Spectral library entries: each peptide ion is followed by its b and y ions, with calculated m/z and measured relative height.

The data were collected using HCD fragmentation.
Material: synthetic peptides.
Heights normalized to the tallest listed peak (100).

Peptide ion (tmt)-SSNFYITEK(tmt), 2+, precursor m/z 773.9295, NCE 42
317.202 56 b1+
376.276 74 y1+
404.234 41 b2+
505.318 37 y2+
518.277 100 b3+
606.366 66 y3+
665.346 99 b4+
719.450 28 y4+
828.409 74 b5+
882.513 16 y5+
941.493 24 b6+
1029.582 5 y6+
1042.541 8 b7+
1171.583 5 b8+
1230.657 3 y8+

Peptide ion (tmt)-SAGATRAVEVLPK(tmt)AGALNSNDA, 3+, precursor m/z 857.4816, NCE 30
205.082 9 y2+
317.202 18 b1+
319.125 9 y3+
387.227 27 b6++
388.239 9 b2+
406.157 9 y4+
422.746 9 b7++
472.280 9 b8++
516.298 5 b4+
520.200 9 y5+
536.801 64 b9++
586.335 41 b10++
642.877 100 b11++
643.849 14 y11++
691.404 5 b12++
761.342 5 y8+
832.380 5 y9+
870.033 27 b13++
905.551 18 b14++
934.062 5 b15++
969.580 18 b16++
1026.123 14 b17++
1083.144 14 b18++
1092.103 9 y20++
1126.660 9 b19++
1127.621 14 y21++
1171.663 18 b10+
1284.747 9 b11+
1286.690 27 y11+

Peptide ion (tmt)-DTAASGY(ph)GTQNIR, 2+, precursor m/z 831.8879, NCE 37
175.119 81 y1+
288.203 27 y2+
345.197 100 b1+
402.246 19 y3+
446.245 48 b2+
517.282 60 b3+
530.305 13 y4+
588.319 59 b4+
631.352 5 y5+
675.351 26 b5+
688.374 10 y6+
732.373 21 b6+
931.403 4 y7+
975.402 17 b7+
988.425 13 y8+
1032.424 10 b8+
1075.457 22 y9+
1133.471 4 b9+
1146.494 16 y10+
1217.531 14 y11+
1261.530 6 b10+
1318.579 25 y12+
1375.573 8 b11+
1488.657 11 b12+

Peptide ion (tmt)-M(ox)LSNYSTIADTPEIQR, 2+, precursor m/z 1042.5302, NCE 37
175.119 26 y1+
303.178 5 y2+
377.206 14 b1+
416.262 21 y3+
490.290 4 b2+
545.304 4 y4+
642.357 19 y5+
691.365 5 b4+
743.405 100 y6+
858.432 6 y7+
929.469 10 y8+
1143.600 4 y10+
1230.632 11 y11+
1341.656 3 b10+
1507.739 3 y13+
1594.771 3 y14+

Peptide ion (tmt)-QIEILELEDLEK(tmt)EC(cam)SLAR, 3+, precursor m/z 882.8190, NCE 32
175.119 22 y1+
246.156 4 y2+
358.229 39 b1+
359.240 5 y3+
446.272 5 y4+
471.313 16 b2+
546.805 26 y7++
600.355 28 b3+
606.303 14 y5+
611.327 4 y8++
667.869 100 y9++
713.440 24 b4+
725.382 20 y10++
735.345 5 y6+
789.903 6 y11++
826.524 18 b5+
846.445 24 y12++
910.967 7 y13++
955.566 20 b6+
956.556 14 b12++
967.509 7 y14++
1021.077 10 b13++
1024.051 11 y15++
1068.650 6 b7+
1088.572 10 y16++
1092.603 3 y7+
1101.092 3 b14++
1144.608 5 b15++
1145.114 21 y17++
1197.693 4 b8+
1201.151 5 b16++
1221.646 3 y8+
1236.669 11 b17++
1312.720 15 b9+
1554.846 2 b11+

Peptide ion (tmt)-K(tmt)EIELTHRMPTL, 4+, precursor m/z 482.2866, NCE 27
132.102 29 y1+
233.150 3 y2+
294.218 1 b1++
330.202 9 y3+
358.739 6 b2++
377.705 17 y6++
415.281 10 b3++
428.229 6 y7++
437.268 5 b7+++
461.243 3 y4+
479.802 68 b4++
484.771 6 y8++
489.301 40 b8+++
532.981 43 b9+++
536.344 36 b5++
565.332 7 b10+++
586.868 22 b6++
599.015 100 b11+++
617.344 13 y5+
754.403 17 y6+
855.451 6 y7+

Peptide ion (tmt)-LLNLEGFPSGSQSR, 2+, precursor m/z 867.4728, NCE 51
175.119 35 y1+
262.151 10 y2+
343.254 100 b1+
390.210 4 y3+
456.338 39 b2+
477.242 3 y4+
534.263 5 y5+
570.381 55 b3+
621.295 3 y6+
683.465 12 b4+
718.348 7 y7+
812.508 9 b5+
865.416 1 y8+
869.529 7 b6+
922.438 4 y9+

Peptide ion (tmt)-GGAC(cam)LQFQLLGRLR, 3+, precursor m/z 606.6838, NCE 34
175.119 71 y1+
251.166 5 y4++
287.192 5 b1+
288.203 13 y2+
307.708 8 y5++
364.250 8 y6++
415.250 23 b3+
428.280 10 y7++
444.304 3 y3+
501.326 16 y4+
501.814 18 y8++
565.843 8 y9++
575.281 100 b4+
614.410 24 y5+
688.365 45 b5+
702.401 4 y11++
727.494 16 y6+
737.919 3 y12++
765.924 33 b12++
766.430 27 y13++
816.424 54 b6+
822.466 27 b13++
855.552 9 y7+
963.492 11 b7+
1002.621 6 y8+
1091.551 6 b8+

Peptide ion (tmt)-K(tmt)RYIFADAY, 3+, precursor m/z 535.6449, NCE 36
182.081 25 y1+
253.118 3 y2+
372.268 2 b2++
510.342 4 b4++
583.876 9 b5++
619.395 8 b6++
676.908 100 b7++
712.427 7 b8++

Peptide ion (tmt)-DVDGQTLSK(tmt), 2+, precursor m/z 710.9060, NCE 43
345.197 100 b1+
376.276 40 y1+
444.266 20 b2+
463.308 38 y2+
559.292 93 b3+
576.392 19 y3+
616.314 19 b4+
677.440 23 y4+
744.373 32 b5+
805.498 4 y5+
845.420 18 b6+
862.520 25 y6+
958.504 8 b7+
977.547 7 y7+
1076.615 6 y8+

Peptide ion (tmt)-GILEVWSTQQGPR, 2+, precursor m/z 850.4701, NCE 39
175.119 11 y1+
272.172 10 y2+
287.192 72 b1+
329.193 15 y3+
400.276 71 b2+
457.252 9 y4+
513.360 40 b3+
585.310 8 y5+
642.402 100 b4+
686.358 11 y6+
741.471 62 b5+
773.390 20 y7+
927.550 12 b6+
959.469 28 y8+
1014.582 9 b7+
1058.538 21 y9+
1115.630 3 b8+
1187.580 14 y10+
1243.688 2 b9+
1300.664 13 y11+
1371.747 2 b10+
1413.749 3 y12+